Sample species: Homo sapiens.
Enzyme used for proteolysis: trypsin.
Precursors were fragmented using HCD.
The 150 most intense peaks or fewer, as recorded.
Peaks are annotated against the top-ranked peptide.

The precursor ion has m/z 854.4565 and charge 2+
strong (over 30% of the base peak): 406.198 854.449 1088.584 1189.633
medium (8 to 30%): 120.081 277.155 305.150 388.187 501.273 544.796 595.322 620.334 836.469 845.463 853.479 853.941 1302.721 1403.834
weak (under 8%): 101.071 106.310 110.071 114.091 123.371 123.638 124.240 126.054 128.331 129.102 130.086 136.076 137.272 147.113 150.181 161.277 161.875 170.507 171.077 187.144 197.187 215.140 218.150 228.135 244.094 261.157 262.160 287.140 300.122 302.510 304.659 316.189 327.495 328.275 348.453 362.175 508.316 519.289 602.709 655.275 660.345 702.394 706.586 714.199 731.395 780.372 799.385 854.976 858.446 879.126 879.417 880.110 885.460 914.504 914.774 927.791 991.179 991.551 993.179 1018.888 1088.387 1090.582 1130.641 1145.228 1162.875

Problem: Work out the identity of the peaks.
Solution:
* 147.113 = y1+ +K
* 660.345 = y5+
* 731.395 = y6+ +A
* 991.551 = y8+ +FL
* 1088.584 = y9+ +P
* 544.796 = y9++
* 1189.633 = y10+ +T
* 595.322 = y10++
* 1302.721 = y11+ +L
* 702.394 = y12++ +T
* 305.150 = b2+ +[Acetyl]-VY
* 406.198 = b3+ +T
* 519.289 = b4+ +L
* 620.334 = b5+ +T
* 129.102 = y1-H2O+
* 130.086 = y1-NH3+
* 287.140 = b2-H2O+
* 388.187 = b3-H2O+
* 501.273 = b4-H2O+
* 114.091 = a1+
* 277.155 = a2+
* 845.463 = prec-H2O++
* 187.144 = int TL-CO
* 215.140 = int TL
* 316.189 = int TLT
* 120.081 = immonium F
* 136.076 = immonium Y

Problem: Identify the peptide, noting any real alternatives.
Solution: [Acetyl]-VYTLTPFLANNREK
Match probability: 0.99

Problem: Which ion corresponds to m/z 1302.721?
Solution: m/z 1302.721 is y11+: the last 11 residues (LTPFLANNREK), charge 1+.

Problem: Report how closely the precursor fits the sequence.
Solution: m/z calculated: 854.4569. Resulting error: -0.4 ppm.